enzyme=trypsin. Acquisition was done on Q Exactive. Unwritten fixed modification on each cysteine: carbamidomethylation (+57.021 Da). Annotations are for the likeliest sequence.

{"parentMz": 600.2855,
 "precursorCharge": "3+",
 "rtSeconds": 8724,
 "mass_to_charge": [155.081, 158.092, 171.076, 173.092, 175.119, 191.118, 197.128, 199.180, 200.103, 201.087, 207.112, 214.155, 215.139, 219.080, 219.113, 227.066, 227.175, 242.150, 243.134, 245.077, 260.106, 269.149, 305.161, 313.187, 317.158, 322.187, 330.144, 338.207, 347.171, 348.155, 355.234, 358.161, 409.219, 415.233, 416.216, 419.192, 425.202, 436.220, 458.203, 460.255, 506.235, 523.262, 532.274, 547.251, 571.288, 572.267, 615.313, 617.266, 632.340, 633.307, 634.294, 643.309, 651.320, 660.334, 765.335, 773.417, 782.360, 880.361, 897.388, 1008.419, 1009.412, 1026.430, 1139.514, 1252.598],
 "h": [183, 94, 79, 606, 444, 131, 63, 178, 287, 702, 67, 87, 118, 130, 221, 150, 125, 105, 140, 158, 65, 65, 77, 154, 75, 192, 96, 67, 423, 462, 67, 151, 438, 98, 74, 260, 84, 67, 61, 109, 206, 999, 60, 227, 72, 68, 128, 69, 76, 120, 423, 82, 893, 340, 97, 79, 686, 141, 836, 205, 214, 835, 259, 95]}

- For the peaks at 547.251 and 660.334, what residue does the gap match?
  Gap: 113.083 | Match: leucine or isoleucine (L/I) | Residue mass: 113.084

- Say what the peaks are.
  158.092	y1-NH3
173.092	a2
175.119	y1
191.118	int(FA-CO)
199.180	int(LL-CO)
200.103	int(AQ)
201.087	b2
214.155	int(QL-CO)
215.139	int(LE-CO)
219.113	int(FA)
227.066	int(ED-H2O)
227.175	int(LL)
242.150	int(QL)
243.134	int(LE)
245.077	int(ED)
260.106	int(MQ)
305.161	y2-NH3
313.187	int(AQL)
317.158	y5-H2O 2+
322.187	y2
330.144	b3-H2O
347.171	int(FAQ)
348.155	b3
355.234	int(QLL)
358.161	int(LED)
409.219	y3
419.192	b4
460.255	int(FAQL)
506.235	y4-NH3
523.262	y4
547.251	b5
632.340	a6
633.307	y5-H2O
634.294	y5-NH3
643.309	b6-NH3
651.320	y5
660.334	b6
765.335	y6-NH3
773.417	b7
782.360	y6
880.361	y7-NH3
897.388	y7
1008.419	y8-H2O
1009.412	y8-NH3
1026.430	y8
1139.514	y9
1252.598	y10

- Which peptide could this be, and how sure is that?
  AEFAQLLEDMQNSFR (99%)